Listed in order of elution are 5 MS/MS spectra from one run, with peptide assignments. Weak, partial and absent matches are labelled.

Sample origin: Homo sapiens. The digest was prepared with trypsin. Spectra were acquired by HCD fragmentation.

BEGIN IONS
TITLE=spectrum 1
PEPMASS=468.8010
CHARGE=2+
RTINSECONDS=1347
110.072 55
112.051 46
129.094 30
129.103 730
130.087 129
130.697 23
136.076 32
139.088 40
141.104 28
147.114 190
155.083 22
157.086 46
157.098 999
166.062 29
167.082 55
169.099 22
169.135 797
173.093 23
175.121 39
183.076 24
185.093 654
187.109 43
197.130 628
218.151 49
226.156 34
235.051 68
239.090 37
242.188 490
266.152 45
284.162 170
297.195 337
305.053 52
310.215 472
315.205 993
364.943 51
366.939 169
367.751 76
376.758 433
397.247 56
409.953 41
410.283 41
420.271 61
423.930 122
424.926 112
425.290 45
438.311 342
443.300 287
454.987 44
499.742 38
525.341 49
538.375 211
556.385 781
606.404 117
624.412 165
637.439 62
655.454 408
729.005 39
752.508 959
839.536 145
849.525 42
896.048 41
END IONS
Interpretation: PSPVLKPAK
Assignment confidence: 0.99
Molecular formula: C44H77N11O11; Cleavages seen: 8 of 8; Measured neutral mass: 935.587 Da
Identified fragments:
a2 157.098
y3 315.205
y7 752.508
PV-CO internal 169.135
y5 556.385
y1-H2O 129.103
b2 185.093
PV internal 197.130
LK internal 242.188
PVL internal 310.215
y7++ 376.758
y6 655.454
PVLK internal 438.311
y3-H2O 297.195
y4 443.300
y1 147.114
SPV internal 284.162
y8 839.536
y1-NH3 130.087
PVLKPA internal 606.404
y8++ 420.271
SPVL internal 397.247
b2-H2O 167.082
y2 218.151
SPV-H2O internal 266.152
y4-H2O 425.290
KP internal 226.156
PA-CO internal 141.104
PA internal 169.099

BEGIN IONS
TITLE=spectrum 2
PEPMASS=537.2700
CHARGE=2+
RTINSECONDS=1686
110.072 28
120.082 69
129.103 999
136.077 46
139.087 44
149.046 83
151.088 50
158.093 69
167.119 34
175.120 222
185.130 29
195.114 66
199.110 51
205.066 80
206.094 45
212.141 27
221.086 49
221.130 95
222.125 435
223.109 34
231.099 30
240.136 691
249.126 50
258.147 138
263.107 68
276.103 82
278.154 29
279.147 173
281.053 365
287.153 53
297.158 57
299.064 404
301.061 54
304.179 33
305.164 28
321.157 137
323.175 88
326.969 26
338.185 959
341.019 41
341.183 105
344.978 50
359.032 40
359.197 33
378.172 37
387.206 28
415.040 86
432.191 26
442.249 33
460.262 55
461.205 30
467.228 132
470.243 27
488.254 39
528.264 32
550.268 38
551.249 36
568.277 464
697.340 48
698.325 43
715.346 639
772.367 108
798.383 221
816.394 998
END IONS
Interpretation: EKTFTEYR
Assignment confidence: 0.99
Molecular formula: C48H72N12O16; Cleavages seen: 6 of 7; Measured neutral mass: 1072.525 Da
Identified fragments:
y6 816.394
y2 338.185
b2-H2O 240.136
y5 715.346
y4 568.277
y1 175.120
y6-H2O 798.383
b2 258.147
y2-NH3 321.157
y3 467.228
b3-H2O 341.183
TF-CO internal 221.130
y1-NH3 158.093
imm F 120.082
TF internal 249.126
y5-H2O 697.340
imm Y 136.077
y5-NH3 698.325
b4-H2O 488.254
y4-H2O 550.268
y4-NH3 551.249
b3 359.197
precursor-H2O++ 528.264
TE internal 231.099

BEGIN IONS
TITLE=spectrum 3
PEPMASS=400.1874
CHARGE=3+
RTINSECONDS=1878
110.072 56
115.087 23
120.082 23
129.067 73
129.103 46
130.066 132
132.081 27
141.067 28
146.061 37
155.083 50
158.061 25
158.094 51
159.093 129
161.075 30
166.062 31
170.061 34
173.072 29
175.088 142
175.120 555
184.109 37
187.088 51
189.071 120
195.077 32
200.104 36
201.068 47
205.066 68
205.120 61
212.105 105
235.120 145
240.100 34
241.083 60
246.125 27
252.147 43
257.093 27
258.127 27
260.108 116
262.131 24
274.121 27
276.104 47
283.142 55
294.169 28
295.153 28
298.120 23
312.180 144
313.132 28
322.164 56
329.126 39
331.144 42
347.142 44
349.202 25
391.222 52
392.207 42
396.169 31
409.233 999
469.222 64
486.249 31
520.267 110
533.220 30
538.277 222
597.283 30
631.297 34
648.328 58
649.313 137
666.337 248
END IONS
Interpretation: M[Oxidation]GAAWQEPHR
Assignment confidence: 0.99
Molecular formula: C51H75N17O15S; Cleavages seen: 8 of 9; Measured neutral mass: 1197.540 Da
Identified fragments:
y3 409.233
y1 175.120
y5 666.337
y4 538.277
PH internal 235.120
y2 312.180
y5-NH3 649.313
imm W 159.093
y4-H2O 520.267
b3-CH4SO 212.105
GA internal 129.067
b2 205.066
b5-CH4SO 469.222
y3++ 205.120
y5-H2O 648.328
imm H 110.072
b4-CH4SO 283.142
y3-H2O 391.222
y1-NH3 158.094
b3 276.104
b4 347.142
y3-NH3 392.207
GAA internal 200.104
b5 533.220
b6-CH4SO 597.283
b2-CH4SO 141.067
y2-NH3 295.153
y2-H2O 294.169
AW internal 258.127

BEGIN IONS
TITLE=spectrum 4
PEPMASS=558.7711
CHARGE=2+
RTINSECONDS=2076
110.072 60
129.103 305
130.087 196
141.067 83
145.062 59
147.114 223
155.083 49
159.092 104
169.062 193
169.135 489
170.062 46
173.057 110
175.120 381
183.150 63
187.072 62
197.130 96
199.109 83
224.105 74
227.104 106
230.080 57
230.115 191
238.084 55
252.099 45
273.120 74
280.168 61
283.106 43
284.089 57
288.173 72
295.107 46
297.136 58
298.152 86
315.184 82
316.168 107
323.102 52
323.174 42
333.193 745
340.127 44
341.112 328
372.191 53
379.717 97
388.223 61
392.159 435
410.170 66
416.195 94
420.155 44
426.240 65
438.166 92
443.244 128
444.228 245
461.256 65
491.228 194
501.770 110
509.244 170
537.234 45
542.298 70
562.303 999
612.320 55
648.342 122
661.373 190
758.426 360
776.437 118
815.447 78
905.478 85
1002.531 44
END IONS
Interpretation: EGN[Deamidated]GPVTQWK
Assignment confidence: 0.99
Molecular formula: C49H73N13O17; Cleavages seen: 8 of 9; Measured neutral mass: 1115.528 Da
Identified fragments:
y4 562.303
y2 333.193
PV-CO internal 169.135
y6 758.426
b4-H2O 341.112
y1-H2O 129.103
y3-NH3 444.228
y1 147.114
y1-NH3 130.087
b2-H2O 169.062
TQ internal 230.115
y5 661.373
y3-H2O 443.244
GN[Deamidated] internal 173.057
y2-NH3 316.168
imm W 159.092
y6++ 379.717
PV internal 197.130
TQW internal 416.195
b5-H2O 438.166
y2-H2O 315.184
y7 815.447
PVTQ internal 426.240
y3 461.256
b2 187.072
GN[Deamidated]-CO internal 145.062
GN[Deamidated]G internal 230.080
b3-H2O 284.089
PVTQW internal 612.320
GP internal 155.083
b6-H2O 537.234

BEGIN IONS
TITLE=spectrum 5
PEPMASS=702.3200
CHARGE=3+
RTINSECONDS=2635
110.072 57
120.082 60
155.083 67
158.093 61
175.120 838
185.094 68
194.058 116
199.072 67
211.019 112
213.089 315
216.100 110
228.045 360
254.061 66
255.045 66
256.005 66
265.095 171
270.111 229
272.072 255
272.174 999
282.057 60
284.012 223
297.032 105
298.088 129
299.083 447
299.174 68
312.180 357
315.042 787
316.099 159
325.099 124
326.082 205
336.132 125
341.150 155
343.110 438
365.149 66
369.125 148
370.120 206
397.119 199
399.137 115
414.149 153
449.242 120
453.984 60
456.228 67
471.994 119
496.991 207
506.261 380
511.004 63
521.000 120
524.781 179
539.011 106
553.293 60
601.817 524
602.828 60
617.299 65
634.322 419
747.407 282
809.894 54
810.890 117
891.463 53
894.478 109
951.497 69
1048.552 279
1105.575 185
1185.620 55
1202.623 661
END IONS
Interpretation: TN[Deamidated]AAAPDC[Carbamidomethyl]TPGPGFLQGHHR
Assignment confidence: 0.65
Also possible: TNAAAPDC[Carbamidomethyl]TPGPGFLQGHHR via the M+1 peak (0.25)
The extra dalton could be deamidation or an isotope peak.
Measured neutral mass: 2103.938 Da
Identified fragments (first sequence):
y1 175.120
y11 1202.623
y11++ 601.817
y5 634.322
y4 506.261
y2 312.180
PD internal 213.089
y6 747.407
y9 1048.552
b3-H2O 270.111
y10 1105.575
y9++ 524.781
b4-H2O 341.150
y3 449.242
y7 894.478
y8 951.497
LQG internal 299.174
PD-CO internal 185.094
b2-H2O 199.072
PGPGF internal 456.228
PG internal 155.083
y5-NH3 617.299
y1-NH3 158.093
imm F 120.082
y10++ 553.293
imm H 110.072